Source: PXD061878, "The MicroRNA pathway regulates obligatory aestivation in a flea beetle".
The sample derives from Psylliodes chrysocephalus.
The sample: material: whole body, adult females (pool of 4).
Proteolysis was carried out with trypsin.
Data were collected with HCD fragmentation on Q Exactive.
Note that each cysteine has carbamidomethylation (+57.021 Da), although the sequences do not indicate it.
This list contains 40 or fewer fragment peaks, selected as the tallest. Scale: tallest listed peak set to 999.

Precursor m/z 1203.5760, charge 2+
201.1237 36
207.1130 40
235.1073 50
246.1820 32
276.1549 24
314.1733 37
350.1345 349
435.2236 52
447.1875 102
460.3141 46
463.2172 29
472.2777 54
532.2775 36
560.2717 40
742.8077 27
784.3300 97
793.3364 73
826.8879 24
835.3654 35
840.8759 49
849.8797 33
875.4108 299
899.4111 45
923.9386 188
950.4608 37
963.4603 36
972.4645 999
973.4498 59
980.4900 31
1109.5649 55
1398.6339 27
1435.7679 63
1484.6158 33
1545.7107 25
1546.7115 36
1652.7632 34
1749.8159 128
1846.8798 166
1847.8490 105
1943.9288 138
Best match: SFDIPPPPMEADHAYYDTIVK
Match confidence: 90%
Modified residues: none
Elemental formula: C111H160N24O34S
Mass error: +5.2 ppm
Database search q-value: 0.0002
Protein match: Phosphoglycerate mutase (PSYICH_LOCUS4495, A0A9P0CMQ4)
Neutral mass: 2405.137 Da
Identified fragments: 246.18 (y2 +VK) | 460.31 (y4 +TI) | 1109.56 (y9) | 1652.76 (y14) | 826.89 (y14++) | 1749.82 (y15 +P) | 875.41 (y15++) | 1846.88 (y16 +P) | 923.94 (y16++) | 1943.93 (y17 +P) | 972.46 (y17++) | 235.11 (b2 +SF) | 350.13 (b3 +D) | 463.22 (b4 +I) | 560.27 (b5 +P) | 963.46 (y17-H2O++) | 207.11 (a2) | 435.22 (a4) | 532.28 (a5)